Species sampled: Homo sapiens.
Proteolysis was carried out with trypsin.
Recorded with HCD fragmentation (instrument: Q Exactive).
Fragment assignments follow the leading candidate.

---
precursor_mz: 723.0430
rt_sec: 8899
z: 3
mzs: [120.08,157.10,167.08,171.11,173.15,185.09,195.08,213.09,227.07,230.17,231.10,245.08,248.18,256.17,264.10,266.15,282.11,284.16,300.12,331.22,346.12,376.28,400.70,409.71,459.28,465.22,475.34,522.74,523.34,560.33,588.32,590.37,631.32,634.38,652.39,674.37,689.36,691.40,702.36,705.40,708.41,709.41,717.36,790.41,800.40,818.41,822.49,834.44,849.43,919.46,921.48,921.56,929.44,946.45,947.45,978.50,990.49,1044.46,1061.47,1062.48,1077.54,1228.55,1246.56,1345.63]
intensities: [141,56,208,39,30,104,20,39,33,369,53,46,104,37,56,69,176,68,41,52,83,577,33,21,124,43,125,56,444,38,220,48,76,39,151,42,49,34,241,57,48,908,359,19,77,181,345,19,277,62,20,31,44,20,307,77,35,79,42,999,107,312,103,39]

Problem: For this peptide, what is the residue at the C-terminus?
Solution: Lysine, i.e. K.

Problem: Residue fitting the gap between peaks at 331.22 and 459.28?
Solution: Gap of 128.06 observed, consistent with residue mass 128.06 for glutamine (Q).

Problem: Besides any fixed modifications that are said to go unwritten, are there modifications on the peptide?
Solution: Yes, the following: a TMT 6/10/11-plex tag on the N-terminus and a TMT 6/10/11-plex tag on K15.

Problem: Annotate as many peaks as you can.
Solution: 376.28 -> y_1; 523.34 -> y_2; 652.39 -> y_3; 709.41 -> y_4; 822.49 -> y_5; 921.56 -> y_6; 331.22 -> b_1; 459.28 -> b_2; 588.32 -> b_3; 717.36 -> b_4; 818.41 -> b_5; 947.45 -> b_6; 1062.48 -> b_7; 1246.56 -> b_9; 1345.63 -> b_10; 634.38 -> y_3-18; 691.40 -> y_4-18; 800.40 -> b_5-18; 929.44 -> b_6-18; 1044.46 -> b_7-18; 1228.55 -> b_9-18; 560.33 -> a_3; 689.36 -> a_4; 790.41 -> a_5; 919.46 -> a_6; 157.10 -> internal PS-28; 167.08 -> internal PS-18; 171.11 -> internal IG; 185.09 -> internal PS; 213.09 -> internal DP; 227.07 -> internal ED-18; 231.10 -> internal ET; 245.08 -> internal ED; 266.15 -> internal PSV-18; 282.11 -> internal DPS-18; 284.16 -> internal PSV; 300.12 -> internal DPS; 346.12 -> internal TED; 120.08 -> immonium F; 230.17 -> cleaved tag

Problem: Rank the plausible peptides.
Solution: [+229.1629]-TQEETEDPSVIGEFK[+229.1629], firm

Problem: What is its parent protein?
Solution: Dysferlin (DYSF, O75923), residues 1532 to 1546.

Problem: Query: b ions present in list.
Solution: b1, b2, b3, b4, b5, b6, b7, b9 and b10.

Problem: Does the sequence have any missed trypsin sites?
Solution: Missed sites: 0.